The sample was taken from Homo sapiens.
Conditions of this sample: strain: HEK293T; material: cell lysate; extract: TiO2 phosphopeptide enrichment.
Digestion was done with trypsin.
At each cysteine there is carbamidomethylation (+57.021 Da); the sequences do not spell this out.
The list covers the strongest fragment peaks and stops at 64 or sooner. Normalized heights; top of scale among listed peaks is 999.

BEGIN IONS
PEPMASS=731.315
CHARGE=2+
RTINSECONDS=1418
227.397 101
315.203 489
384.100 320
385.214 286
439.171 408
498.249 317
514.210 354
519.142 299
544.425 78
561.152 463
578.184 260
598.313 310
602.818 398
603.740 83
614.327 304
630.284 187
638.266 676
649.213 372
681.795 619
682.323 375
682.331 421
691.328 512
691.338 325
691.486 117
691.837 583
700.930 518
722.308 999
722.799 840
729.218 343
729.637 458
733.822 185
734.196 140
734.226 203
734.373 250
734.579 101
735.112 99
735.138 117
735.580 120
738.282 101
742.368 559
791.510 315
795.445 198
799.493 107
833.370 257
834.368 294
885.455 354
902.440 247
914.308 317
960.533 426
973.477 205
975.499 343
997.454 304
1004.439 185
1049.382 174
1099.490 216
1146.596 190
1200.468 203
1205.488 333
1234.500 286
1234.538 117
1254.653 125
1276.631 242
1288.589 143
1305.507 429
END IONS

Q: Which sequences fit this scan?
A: RLDEDLAAY[+79.9663]CR (firm, 99%)

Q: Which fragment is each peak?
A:
| m/z | ion |
|---|---|
| 649.21 | y4 |
| 1305.51 | y10 |
| 385.21 | b3 +RLD |
| 742.37 | b6 +EDL |
| 561.15 | y3-NH3 |
| 682.32 | parent-H3PO4²⁺ |
| 722.31 | parent-H2O²⁺ |
| 722.80 | parent-NH3²⁺ |

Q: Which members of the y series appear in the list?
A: y4 and y10.

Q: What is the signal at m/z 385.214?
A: m/z 385.214: b3, the first 3 residues (RLD), charge 1+.